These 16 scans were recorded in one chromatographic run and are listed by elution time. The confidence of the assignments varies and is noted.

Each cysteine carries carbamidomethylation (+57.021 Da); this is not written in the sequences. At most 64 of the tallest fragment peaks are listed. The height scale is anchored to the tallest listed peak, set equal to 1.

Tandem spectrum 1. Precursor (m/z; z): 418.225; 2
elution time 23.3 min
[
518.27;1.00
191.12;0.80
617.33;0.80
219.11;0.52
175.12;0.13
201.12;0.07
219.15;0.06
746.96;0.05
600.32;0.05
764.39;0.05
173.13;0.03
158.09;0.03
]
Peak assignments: 175.12: y1, 518.27: y5, 617.33: y6, 219.11: b2, 158.09: y1-17, 600.32: y6-17, 191.12: a2, 173.13: internal VT-28, 201.12: internal VT
Candidates, best first:
1. AFVTGGQR [0.90]
Chemical formula: C36H58N12O11 | Observed mass: 834.435 Da

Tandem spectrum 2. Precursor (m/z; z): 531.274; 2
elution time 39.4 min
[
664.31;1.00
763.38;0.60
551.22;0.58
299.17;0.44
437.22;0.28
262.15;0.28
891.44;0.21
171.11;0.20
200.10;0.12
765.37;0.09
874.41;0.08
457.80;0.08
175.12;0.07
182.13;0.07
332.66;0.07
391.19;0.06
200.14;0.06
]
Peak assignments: 175.12: y1, 262.15: y2, 391.19: y3, 551.22: y4, 664.31: y5, 332.66: y5^2, 763.38: y6, 891.44: y7, 171.11: b2, 299.17: b3, 874.41: y7-17, 437.22: y7-18^2, 200.10: internal AQ
Candidates, best first:
1. VAQVLCESR [0.99]
Chemical formula: C43H76N14O15S | Observed mass: 1060.533 Da

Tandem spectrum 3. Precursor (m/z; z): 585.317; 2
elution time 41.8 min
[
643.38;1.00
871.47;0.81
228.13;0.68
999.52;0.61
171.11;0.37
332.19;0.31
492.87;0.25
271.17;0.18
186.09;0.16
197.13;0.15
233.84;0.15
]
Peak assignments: 332.19: y3, 643.38: y6, 871.47: y9, 999.52: y11, 171.11: b2, 228.13: b3, 186.09: internal GQ
Candidates, best first:
1. GLGAGGNPTIGQK [0.90]
Chemical formula: C49H84N16O17 | Observed mass: 1168.619 Da

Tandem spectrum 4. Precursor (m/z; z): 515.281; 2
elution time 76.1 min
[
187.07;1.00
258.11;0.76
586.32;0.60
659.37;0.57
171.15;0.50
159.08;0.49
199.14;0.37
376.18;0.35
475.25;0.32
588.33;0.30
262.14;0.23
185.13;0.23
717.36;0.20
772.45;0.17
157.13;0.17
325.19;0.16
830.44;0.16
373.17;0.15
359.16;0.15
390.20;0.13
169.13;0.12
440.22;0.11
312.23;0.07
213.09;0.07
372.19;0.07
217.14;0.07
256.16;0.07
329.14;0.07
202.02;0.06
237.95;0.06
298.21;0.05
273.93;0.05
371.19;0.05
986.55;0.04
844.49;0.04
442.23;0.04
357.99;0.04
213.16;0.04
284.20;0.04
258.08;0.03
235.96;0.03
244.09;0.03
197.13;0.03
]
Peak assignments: no assignments
Candidates, best first: no peptide assigned
Observed mass: 1028.547 Da

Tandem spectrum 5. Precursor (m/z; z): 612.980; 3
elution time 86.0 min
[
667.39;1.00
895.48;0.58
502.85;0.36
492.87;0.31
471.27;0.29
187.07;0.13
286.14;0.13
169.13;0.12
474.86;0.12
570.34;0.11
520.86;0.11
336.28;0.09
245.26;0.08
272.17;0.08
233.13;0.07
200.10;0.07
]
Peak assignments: 272.17: y2, 471.27: y5, 570.34: y6, 667.39: y7, 895.48: y9, 187.07: b2, 286.14: b3, 200.10: internal QA
Candidates, best first:
1. GEVLSEQAQPMPVGAAPR [0.90]
Chemical formula: C78H129N23O26S | Observed mass: 1835.918 Da

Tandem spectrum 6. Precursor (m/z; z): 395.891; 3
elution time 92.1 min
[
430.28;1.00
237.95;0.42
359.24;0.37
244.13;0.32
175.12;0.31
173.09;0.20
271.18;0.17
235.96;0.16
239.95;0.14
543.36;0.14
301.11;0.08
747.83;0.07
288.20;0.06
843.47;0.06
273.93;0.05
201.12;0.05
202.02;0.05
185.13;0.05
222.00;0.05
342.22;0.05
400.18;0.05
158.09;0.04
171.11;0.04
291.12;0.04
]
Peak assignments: 175.12: y1, 288.20: y2, 359.24: y3, 430.28: y4, 543.36: y5, 843.47: y9, 173.09: b2, 244.13: b3, 158.09: y1-17, 271.18: y2-17, 342.22: y3-17, 171.11: internal AV, 185.13: internal IA, 301.11: internal GAGD
Candidates, best first:
1. TAAVGAGDIAALR [0.99]
Chemical formula: C50H88N16O17 | Observed mass: 1184.651 Da

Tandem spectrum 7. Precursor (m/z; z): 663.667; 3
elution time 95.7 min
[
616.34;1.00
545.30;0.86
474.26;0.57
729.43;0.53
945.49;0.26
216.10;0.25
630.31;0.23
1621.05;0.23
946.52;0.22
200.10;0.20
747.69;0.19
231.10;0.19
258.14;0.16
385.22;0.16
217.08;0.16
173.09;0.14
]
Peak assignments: 474.26: y4, 545.30: y5, 616.34: y6, 729.43: y7, 945.49: y9, 173.09: b2, 630.31: b6, 258.14: y2-17, 385.22: y3-18, 200.10: internal QA, 216.10: internal SQ, 217.08: internal SE, 231.10: internal TE
Candidates, best first:
1. TATENLSQAQSELAAAQQK [0.90]
Chemical formula: C81H137N25O33 | Observed mass: 1987.979 Da

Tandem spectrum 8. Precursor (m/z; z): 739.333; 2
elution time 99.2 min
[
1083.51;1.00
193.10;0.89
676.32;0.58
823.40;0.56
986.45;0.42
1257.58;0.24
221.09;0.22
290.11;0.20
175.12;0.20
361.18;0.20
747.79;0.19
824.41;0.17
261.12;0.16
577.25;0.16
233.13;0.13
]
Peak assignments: 175.12: y1, 361.18: y3, 577.25: y5, 676.32: y6, 823.40: y7, 986.45: y8, 1083.51: y9, 1257.58: y11, 221.09: b2, 290.11: b3-18, 193.10: a2, 233.13: internal PY-28, 261.12: internal PY
Candidates, best first:
1. GYSSPYFVTDADR [0.99]
Chemical formula: C66H92N16O23 | Observed mass: 1476.651 Da

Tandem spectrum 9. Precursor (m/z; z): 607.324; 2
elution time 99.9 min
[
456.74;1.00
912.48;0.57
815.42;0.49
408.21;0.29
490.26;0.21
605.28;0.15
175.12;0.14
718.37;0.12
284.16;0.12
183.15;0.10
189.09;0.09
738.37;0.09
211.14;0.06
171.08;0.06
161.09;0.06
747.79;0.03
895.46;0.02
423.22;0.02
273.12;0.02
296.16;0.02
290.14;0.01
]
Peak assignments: 175.12: y1, 290.14: y2, 490.26: y4, 605.28: y5, 718.37: y6, 815.42: y7, 408.21: y7^2, 912.48: y8, 456.74: y8^2, 189.09: b2, 273.12: y2-17, 171.08: b2-18, 284.16: b3-18, 161.09: a2, 183.15: internal LP-28, 211.14: internal LP, 423.22: internal PPID
Candidates, best first:
1. TSLPPIDSIDR [0.99]
Chemical formula: C52H88N14O19 | Observed mass: 1212.633 Da

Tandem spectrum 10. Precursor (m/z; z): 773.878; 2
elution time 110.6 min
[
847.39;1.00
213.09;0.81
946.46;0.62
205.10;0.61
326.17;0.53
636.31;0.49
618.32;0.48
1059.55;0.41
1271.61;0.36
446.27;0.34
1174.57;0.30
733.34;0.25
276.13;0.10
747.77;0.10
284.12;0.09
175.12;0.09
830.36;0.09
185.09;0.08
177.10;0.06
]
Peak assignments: 175.12: y1, 446.27: y4, 618.32: y6, 733.34: y7, 847.39: y8, 946.46: y9, 1059.55: y10, 1174.57: y11, 1271.61: y12, 636.31: y12^2, 205.10: b2, 276.13: b3, 830.36: y8-17, 177.10: a2, 185.09: internal PD-28, 213.09: internal PD, 284.12: internal APD, 326.17: internal PDI
Candidates, best first:
1. FGAPDIVNDGDSIAR [0.99]
Chemical formula: C66H103N19O24 | Observed mass: 1545.741 Da

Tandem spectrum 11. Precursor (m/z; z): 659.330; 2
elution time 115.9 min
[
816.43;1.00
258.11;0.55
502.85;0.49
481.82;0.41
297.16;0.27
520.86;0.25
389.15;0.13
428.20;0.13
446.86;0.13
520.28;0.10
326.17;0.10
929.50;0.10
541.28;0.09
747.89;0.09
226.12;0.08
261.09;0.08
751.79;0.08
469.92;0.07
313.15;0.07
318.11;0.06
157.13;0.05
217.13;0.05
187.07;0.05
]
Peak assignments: 520.28: y4, 816.43: y7, 929.50: y8, 258.11: b3, 389.15: b4, 187.07: internal GE, 226.12: internal PQ, 261.09: internal EM, 297.16: internal PQA, 318.11: internal GEM, 428.20: internal PQAM, 541.28: internal PQAML
Candidates, best first:
1. AGEMLPQAMLEK [0.90]
Chemical formula: C56H96N14O18S2 | Observed mass: 1316.645 Da

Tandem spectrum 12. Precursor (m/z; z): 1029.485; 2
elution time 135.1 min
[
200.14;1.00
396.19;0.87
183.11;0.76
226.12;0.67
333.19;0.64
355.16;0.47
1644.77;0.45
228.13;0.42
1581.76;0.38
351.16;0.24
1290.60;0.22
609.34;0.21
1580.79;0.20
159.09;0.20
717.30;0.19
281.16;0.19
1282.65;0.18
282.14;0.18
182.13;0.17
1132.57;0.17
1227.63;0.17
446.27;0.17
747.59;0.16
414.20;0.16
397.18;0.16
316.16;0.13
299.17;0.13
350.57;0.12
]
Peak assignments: 333.19: y2, 446.27: y3, 609.34: y4, 1644.77: y13, 228.13: b2, 299.17: b3, 414.20: b4, 316.16: y2-17, 281.16: b3-18, 282.14: b3-17, 396.19: b4-18, 200.14: a2, 226.12: internal PQ, 355.16: internal PQE, 159.09: immonium W
Candidates, best first:
1. QVADPQESAYNM(ox)VYLWK [0.99]
Chemical formula: C93H136N22O29S | Observed mass: 2056.955 Da

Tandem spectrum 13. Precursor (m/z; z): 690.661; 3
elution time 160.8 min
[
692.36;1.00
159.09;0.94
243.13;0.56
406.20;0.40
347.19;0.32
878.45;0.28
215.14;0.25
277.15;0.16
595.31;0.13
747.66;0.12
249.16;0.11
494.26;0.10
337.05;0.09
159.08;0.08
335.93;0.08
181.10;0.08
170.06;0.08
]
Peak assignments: 347.19: y3, 494.26: y4, 595.31: y5, 692.36: y6, 878.45: y7, 243.13: b2, 406.20: b3, 215.14: a2, 249.16: internal YI-28, 277.15: internal YI, 159.09: immonium W
Candidates, best first:
1. IEYIVEDGASDWPTFAEK [0.90]
Chemical formula: C95H136N20O32 | Observed mass: 2068.961 Da

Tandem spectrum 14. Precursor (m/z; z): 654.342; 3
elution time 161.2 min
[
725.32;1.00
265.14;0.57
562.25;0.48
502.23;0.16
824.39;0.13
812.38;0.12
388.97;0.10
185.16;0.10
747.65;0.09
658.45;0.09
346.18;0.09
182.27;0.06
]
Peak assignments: 346.18: y3, 562.25: y5, 725.32: y6, 824.39: y7, 185.16: a2, 502.23: internal PGFEA
Candidates, best first:
1. LVPGFEAPVNLVYSEGNR [0.60]
Observed mass: 1960.004 Da

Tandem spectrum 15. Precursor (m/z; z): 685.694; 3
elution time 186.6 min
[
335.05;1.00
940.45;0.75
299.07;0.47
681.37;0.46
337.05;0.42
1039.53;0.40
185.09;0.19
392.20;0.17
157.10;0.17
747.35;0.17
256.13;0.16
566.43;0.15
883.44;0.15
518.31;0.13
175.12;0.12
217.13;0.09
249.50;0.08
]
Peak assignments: 175.12: y1, 518.31: y4, 681.37: y5, 883.44: y7, 940.45: y8, 1039.53: y9, 185.09: b2, 256.13: b3, 157.10: a2, 392.20: internal PFF
Candidates, best first:
1. SPAAGKPFFLVGSDYVFPR [0.90]
Chemical formula: C99H143N23O25 | Observed mass: 2054.060 Da

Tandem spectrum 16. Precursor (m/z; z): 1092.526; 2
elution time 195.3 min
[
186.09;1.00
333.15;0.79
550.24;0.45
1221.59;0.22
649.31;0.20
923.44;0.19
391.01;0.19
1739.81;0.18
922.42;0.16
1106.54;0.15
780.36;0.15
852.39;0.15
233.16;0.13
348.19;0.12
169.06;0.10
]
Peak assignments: 348.19: y3, 550.24: y5, 649.31: y6, 780.36: y7, 922.42: y9, 1106.54: y11, 1221.59: y12, 186.09: b2, 333.15: b3, 169.06: b2-17
Candidates, best first:
1. GQFISTSEIDALAAMVSDSNK [0.90]
Chemical formula: C92H150N24O35S | Observed mass: 2183.037 Da

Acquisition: The peptides come from proteins digested with trypsin. The mass spectrometer used for acquisition was Q Exactive.